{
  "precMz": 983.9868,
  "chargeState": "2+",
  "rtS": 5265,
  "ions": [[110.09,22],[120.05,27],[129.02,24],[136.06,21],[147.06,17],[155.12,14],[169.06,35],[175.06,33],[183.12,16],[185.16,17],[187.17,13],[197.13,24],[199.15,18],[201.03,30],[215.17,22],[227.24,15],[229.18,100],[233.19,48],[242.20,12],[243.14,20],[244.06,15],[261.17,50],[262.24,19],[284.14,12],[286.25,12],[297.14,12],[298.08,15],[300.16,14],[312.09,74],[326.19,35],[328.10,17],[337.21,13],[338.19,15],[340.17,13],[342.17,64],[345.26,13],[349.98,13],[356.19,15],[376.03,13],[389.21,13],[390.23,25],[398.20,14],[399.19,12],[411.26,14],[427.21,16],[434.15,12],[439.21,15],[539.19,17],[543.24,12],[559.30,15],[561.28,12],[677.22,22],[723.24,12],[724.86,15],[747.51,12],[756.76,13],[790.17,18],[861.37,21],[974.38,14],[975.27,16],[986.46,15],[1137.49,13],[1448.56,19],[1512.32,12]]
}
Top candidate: VEILPM[+15.9949]MYLALSYDHR
Confidence in the match: about even, 50%
Close rivals: VEILPMM[+15.9949]YLALSYDHR [less likely, 35%]
The site of the modification is ambiguous.
Precursor neutral mass: 1965.959 Da
Ion assignments for the leading candidate:
- 175.06: y1 +R
- 312.09: y2 +H
- 677.22: y5 +SYD
- 861.37: y7 +AL
- 974.38: y8 +L
- 1137.49: y9 +Y
- 756.76: y12²⁺ +PM[+15.9949]M
- 229.18: b2 +VE
- 342.17: b3 +I
- 201.03: a2
- 427.21: y3 or a4
- 110.09: imm H
- 136.06: imm Y

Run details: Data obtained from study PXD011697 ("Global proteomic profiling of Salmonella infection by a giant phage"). The material is from Salmonella phage SPN3US. Sample conditions: material: cells; medium: M9CA medium with glucose. Protease for the digest: trypsin. Mass spectrometer used: Orbitrap Fusion Lumos. The fragment scans are low resolution (about ±0.5 m/z).